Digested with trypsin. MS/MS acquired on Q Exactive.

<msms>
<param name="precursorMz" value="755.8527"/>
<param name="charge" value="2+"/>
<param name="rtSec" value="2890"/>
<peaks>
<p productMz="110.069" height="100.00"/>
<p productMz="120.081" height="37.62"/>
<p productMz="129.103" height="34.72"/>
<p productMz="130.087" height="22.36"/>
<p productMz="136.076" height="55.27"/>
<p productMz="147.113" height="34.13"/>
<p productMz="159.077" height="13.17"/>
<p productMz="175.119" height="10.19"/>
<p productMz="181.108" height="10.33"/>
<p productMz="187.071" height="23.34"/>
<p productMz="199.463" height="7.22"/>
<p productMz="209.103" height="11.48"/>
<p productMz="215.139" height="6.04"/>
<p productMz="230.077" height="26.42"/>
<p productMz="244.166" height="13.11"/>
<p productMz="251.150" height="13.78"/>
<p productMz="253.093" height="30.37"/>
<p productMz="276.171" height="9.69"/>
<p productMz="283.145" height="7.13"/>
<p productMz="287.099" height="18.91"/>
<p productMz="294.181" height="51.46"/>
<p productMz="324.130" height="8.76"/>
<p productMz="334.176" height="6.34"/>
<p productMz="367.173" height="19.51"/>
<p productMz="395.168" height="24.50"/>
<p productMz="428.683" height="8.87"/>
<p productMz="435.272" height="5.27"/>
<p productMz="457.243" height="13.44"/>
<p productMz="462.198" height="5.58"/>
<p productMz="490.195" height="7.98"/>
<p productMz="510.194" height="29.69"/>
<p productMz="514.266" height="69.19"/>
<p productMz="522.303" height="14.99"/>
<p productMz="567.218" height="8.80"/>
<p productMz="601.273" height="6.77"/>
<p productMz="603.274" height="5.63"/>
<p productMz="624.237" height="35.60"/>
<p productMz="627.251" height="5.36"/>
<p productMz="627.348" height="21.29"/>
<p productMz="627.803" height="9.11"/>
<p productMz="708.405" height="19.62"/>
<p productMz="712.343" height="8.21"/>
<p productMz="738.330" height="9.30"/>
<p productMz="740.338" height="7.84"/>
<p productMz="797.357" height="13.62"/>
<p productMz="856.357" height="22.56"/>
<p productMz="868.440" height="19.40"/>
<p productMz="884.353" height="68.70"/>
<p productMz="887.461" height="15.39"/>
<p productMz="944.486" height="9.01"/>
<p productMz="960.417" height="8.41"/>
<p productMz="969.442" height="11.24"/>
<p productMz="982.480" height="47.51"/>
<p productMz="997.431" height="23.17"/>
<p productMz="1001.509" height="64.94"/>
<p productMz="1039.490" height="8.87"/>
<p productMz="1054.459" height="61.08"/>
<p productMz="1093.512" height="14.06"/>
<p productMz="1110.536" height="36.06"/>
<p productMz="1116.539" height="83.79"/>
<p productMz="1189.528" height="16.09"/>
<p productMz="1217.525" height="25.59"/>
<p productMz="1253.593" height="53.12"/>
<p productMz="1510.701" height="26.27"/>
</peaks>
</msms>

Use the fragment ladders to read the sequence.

For precursor m/z 755.8527 and charge 2+: neutral mass 1509.691 Da.

For the y series, read from the C-terminus and start from water plus a proton (19.018):
y1 147.113: +128.095 = K
y2 294.181: +147.068 = F
y3 457.243: +163.062 = Y
y4 514.266: +57.023 = G
y5 627.348: +113.082 = L/I
y7 887.461: +260.113 = a gap consistent with L/I + M(+15.99), or P + Y
y8 944.486: +57.025 = G
y9 1001.509: +57.023 = G
y10 1116.539: +115.030 = D
y11 1253.593: +137.054 = H
Subtract the last y ion from the whole peptide (MH+): 257.11 = a gap consistent with A + W, or E + Q

b series, read from the N-terminus, beginning at a proton (1.007):
b? 187.071: +186.064 = a gap consistent with W, or A + D, or E + G
b? 395.168: +208.097 = a gap consistent with A + H
b? 510.194: +115.026 = D
b? 567.218: +57.024 = G
b? 624.237: +57.019 = G
b? 884.353: +260.116 = a gap consistent with L/I + M(+15.99), or P + Y
b? 997.431: +113.078 = L/I
b? 1054.459: +57.028 = G
b? 1217.525: +163.066 = Y
Difference between MH+ less water and the last b ion: 275.16 = a gap consistent with F + K

Across the two ladders, b 187.071 to the complement of y 1253.593: 71.04 = A

From these steps alone: [186.064]AHDGG[260.116]LGYFK. I and L are not distinguished.

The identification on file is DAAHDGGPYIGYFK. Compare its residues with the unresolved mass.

- DA: calculated 186.064, observed 186.064
- PY: calculated 260.116, observed 260.116
Its calculated mass is 1509.689 Da, and the precursor gives 1509.691.

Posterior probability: 99%
Fragment ions:
m/z 147.11: y1
m/z 294.18: y2
m/z 457.24: y3
m/z 514.27: y4
m/z 627.35: y5
m/z 887.46: y7
m/z 944.49: y8
m/z 1001.51: y9
m/z 1116.54: y10
m/z 1253.59: y11
m/z 187.07: b2
m/z 395.17: b4
m/z 510.19: b5
m/z 567.22: b6
m/z 624.24: b7
m/z 884.35: b9
m/z 997.43: b10
m/z 1054.46: b11
m/z 1217.53: b12
m/z 129.10: y1-H2O
m/z 130.09: y1-NH3
m/z 276.17: y2-H2O
m/z 159.08: a2
m/z 367.17: a4
m/z 856.36: a9
m/z 969.44: a10
m/z 1189.53: a12
m/z 1510.70: parent
m/z 181.11: int. AH-CO
m/z 209.10: int. AH
m/z 230.08: int. DGG
m/z 253.09: int. HD
m/z 324.13: int. AHD
m/z 334.18: int. YIG
m/z 110.07: immonium H
m/z 120.08: immonium F
m/z 136.08: immonium Y